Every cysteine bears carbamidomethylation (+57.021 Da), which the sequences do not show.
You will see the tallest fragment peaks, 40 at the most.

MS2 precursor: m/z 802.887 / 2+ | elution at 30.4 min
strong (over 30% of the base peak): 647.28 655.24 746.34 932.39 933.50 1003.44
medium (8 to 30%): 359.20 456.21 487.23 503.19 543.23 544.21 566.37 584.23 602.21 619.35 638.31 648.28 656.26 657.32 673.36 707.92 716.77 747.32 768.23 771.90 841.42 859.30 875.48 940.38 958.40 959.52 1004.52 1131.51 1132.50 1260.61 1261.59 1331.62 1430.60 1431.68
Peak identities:
y3	359.20
y4	487.23
y5	647.28
y6	746.34
y7	875.48
y8	932.39
y9	1003.44
y10	1131.51
y10++	566.37
y11	1260.61
y12	1331.62
y13++	716.77
b6	602.21
b7	673.36
b9	859.30
b10	958.40
b14	1430.60
y13-H2O++	707.92
b5-H2O	456.21
b6-H2O	584.23
b7-H2O	655.24
b9-H2O	841.42
b10-H2O	940.38
y5 isotope	648.28
y6 isotope	747.32
y8 isotope	933.50
b10 isotope	959.52
y9 isotope	1004.52
y10 isotope	1132.50
y11 isotope	1261.59
b14 isotope	1431.68
ID: TATAEQAGEVCQAIR 99%
Modifications: only the fixed ones
Calculated monoisotopic mass: 1603.7624 Da
Order not shown by the fragments: T1-A2, A13-I14

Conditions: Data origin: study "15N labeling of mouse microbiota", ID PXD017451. Stool protein extracted with SDS/urea buffer; day 0 light sample spiked 1:1 into each 15N-labelled sample; in-solution trypsin digestion; LC-MS/MS on LTQ Orbitrap Elite. Experimental condition: organism: Mus musculus gut microbiota; material: stool; treatment: 15N-labelled diet; mixture: labelled sample plus unlabelled day 0 reference. The protease here was trypsin. Fragment spectra were generated by CID and measured on LTQ Orbitrap Elite. Fragment masses are of low resolution, good to about 0.5 m/z.